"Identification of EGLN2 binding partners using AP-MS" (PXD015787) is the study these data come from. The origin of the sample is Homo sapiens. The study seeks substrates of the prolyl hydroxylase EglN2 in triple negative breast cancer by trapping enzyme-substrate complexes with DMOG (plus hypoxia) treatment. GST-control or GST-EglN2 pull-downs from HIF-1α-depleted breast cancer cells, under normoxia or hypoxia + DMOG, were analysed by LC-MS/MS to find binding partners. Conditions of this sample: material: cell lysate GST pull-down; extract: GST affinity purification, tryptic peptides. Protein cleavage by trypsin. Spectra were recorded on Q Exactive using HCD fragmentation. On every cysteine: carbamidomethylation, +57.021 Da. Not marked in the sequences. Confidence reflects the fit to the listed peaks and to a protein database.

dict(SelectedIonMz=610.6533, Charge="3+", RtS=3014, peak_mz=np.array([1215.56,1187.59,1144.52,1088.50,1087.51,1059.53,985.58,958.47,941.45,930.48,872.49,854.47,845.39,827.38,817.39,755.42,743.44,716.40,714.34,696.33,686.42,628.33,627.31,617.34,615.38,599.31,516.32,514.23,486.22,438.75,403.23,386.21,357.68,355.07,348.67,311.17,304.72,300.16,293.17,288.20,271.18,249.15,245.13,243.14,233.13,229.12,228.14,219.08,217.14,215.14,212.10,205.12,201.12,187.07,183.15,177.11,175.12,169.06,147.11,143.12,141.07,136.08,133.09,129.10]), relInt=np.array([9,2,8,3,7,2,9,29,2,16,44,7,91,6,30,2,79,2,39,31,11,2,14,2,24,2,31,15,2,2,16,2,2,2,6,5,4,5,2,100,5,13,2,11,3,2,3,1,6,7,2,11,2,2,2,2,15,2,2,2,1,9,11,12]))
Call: (fo)-ERAEISMLEGAVLDIR
Reliability: 80%
Peak labels: {"169.06": "EG-H2O internal", "175.12": "y1", "187.07": "EG internal", "201.12": "IS internal", "215.14": "EI-CO internal", "217.14": "ML-CO internal", "219.08": "SM internal", "228.14": "GAV internal", "229.12": "LD internal", "243.14": "EI internal", "245.13": "ML internal", "271.18": "y2-NH3", "288.20": "y2", "300.16": "LEG internal", "348.67": "b6-H2O 2+", "357.68": "b6 2+", "386.21": "y3-NH3", "403.23": "y3", "514.23": "b4", "516.32": "y4", "599.31": "a5", "615.38": "y5", "627.31": "b5", "686.42": "y6", "696.33": "b6-H2O", "714.34": "b6", "743.44": "y7", "817.39": "a7", "827.38": "b7-H2O", "845.39": "b7", "854.47": "y8-H2O", "872.49": "y8", "930.48": "a8", "941.45": "b8-NH3", "958.47": "b8", "1087.51": "b9"}